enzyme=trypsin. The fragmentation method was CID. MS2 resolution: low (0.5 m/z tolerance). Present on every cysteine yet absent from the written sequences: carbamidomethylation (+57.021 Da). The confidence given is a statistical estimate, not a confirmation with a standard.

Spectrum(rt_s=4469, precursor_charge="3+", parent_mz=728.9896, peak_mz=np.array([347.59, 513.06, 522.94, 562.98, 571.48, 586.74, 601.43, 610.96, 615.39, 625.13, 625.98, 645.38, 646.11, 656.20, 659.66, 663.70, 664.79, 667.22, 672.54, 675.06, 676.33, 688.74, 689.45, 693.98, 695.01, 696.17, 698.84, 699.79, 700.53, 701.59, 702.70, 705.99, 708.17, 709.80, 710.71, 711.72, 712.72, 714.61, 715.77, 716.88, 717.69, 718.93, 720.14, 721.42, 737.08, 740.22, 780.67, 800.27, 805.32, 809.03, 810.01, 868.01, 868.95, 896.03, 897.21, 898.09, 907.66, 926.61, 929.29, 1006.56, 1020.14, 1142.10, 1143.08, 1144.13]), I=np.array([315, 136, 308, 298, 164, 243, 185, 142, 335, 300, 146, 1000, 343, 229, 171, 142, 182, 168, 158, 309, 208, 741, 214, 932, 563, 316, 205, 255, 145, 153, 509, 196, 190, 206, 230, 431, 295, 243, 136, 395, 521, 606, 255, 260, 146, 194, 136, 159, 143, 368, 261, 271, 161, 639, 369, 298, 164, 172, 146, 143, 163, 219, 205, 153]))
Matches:
1) TPEVVVDESWFSDPDFCR	almost certain
Monoisotopic mass: 2183.9470 Da
Backbone bonds with an ion: 8 of 17
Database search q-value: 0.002
Annotated peaks:
y5^2	347.59
b10^2	571.48
y9^2	615.39
b6	625.13
b6 isotope	625.98
b11^2	645.38
b12^2	688.74
y5	693.98
b7	740.22
y12^2	780.67
y6	809.03
y7	896.03
y7 isotope	897.21
y15^2	929.29
b10	1142.10